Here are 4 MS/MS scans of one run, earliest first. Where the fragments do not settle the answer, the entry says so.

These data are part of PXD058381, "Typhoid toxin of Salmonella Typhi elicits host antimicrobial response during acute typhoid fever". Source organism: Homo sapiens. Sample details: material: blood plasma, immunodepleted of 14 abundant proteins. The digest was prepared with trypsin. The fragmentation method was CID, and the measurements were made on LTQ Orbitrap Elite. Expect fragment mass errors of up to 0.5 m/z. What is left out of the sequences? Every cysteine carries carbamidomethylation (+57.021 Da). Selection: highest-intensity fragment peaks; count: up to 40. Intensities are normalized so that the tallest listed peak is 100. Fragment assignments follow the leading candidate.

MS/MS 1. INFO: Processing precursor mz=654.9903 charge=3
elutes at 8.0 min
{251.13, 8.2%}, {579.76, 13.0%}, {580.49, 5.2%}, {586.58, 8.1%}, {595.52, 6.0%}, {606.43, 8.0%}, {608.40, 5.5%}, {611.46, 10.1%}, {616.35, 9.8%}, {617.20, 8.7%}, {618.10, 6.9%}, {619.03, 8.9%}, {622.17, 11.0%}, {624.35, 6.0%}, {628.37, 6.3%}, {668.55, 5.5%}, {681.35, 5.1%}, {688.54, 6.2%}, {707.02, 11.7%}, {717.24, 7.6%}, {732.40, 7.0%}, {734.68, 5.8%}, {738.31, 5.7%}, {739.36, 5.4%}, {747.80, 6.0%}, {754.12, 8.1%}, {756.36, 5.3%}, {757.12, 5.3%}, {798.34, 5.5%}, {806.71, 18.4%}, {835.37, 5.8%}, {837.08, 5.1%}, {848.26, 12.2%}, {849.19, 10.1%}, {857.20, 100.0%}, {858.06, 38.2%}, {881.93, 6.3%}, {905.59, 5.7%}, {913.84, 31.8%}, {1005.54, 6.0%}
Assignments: 1005.54 = y9; 616.35 = y11++ +PE; 806.71 = y14++ +SRH; 857.20 = y15++ +T; 913.84 = y16++ +L; 251.13 = b2 +HL; 595.52 = b5 +TSR; 732.40 = b6 +H; 579.76 = b10++; 754.12 = y13-H2O++; 848.26 = y15-H2O++ or y15-NH3++
Matches:
#1 HLTSRHPEAEMAQNSVR [good]
Organism: Homo sapiens
Neutral mass: 1961.949 Da
Residues whose order the peaks leave open: S4-R5, P7-E8, A9-E10, M11-R17

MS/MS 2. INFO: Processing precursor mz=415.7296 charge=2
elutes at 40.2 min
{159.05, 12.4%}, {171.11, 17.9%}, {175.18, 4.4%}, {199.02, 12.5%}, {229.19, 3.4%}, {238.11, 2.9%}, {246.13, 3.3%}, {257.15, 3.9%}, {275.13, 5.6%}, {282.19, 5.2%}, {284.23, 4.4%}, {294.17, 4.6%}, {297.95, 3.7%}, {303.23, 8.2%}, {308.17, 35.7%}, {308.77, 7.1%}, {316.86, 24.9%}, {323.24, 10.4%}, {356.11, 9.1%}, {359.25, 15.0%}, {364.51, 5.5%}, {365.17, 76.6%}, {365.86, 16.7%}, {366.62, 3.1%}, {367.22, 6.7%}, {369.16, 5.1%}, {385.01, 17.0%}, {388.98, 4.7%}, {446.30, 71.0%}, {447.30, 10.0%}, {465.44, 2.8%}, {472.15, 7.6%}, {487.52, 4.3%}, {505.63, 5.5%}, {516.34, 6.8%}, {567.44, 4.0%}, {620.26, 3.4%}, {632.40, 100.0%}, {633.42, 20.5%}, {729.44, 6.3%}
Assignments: 175.18 = y1 +R; 246.13 = y2 +A; 446.30 = y4 +EA; 632.40 = y6 +VS; 199.02 = b1 +[Acetyl]-R; 297.95 = b2 +V; 385.01 = b3 +S; 229.19 = y2-NH3; 367.22 = b3-H2O; 171.11 = a1; 316.86 = y6++ or y3; 447.30 = y4 iso1; 633.42 = y6 iso1
Matches:
#1 [Acetyl]-RVSEAAR [tentative]
Neutral mass: 829.445 Da

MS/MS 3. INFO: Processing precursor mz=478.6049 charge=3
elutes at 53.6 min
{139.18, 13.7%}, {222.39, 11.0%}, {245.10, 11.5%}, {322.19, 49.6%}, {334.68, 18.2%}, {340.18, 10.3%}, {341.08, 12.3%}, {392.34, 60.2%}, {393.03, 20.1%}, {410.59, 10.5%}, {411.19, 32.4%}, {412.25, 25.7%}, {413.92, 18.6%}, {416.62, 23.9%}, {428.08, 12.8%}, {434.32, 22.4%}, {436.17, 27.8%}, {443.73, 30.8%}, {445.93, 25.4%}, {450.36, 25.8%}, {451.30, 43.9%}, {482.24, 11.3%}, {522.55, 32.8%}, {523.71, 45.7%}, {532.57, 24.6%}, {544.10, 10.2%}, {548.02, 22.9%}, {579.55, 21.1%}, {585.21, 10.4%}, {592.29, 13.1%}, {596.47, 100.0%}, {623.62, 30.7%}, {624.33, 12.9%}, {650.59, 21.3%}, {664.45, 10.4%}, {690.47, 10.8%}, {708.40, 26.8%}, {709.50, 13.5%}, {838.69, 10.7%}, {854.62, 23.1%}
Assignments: 322.19 = y2 +FR; 451.30 = y3 +E; 579.55 = y4 +K; 708.40 = y5 +E; 411.19 = y6++ +L; 532.57 = y8++ +EL; 596.47 = y9++ +K; 434.32 = y3-NH3; 482.24 = b4-H2O; 548.02 = b9-H2O++; 709.50 = y5 iso1
Matches:
#1 ELKELLEKEFR [firm]
Organism: Homo sapiens
Neutral mass: 1432.793 Da
Residues whose order the peaks leave open: E1-L2, E4-L5, F10-R11

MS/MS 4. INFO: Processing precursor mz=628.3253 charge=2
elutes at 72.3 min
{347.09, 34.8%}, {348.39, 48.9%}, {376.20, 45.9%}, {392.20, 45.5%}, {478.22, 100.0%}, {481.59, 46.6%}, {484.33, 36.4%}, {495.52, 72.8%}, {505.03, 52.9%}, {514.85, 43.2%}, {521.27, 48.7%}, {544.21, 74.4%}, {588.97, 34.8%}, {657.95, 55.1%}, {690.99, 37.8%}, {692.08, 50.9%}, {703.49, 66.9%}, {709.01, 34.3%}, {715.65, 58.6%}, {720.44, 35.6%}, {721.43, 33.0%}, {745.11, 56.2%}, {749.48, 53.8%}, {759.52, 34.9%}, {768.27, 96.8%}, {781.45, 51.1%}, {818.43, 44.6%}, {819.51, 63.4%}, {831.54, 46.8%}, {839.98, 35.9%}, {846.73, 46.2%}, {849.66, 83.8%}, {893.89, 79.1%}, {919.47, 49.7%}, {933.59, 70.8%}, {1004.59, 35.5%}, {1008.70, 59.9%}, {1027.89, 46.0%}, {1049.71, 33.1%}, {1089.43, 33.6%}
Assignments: no ion series assigned
Matches: no reliable match
Neutral mass: 1254.636 Da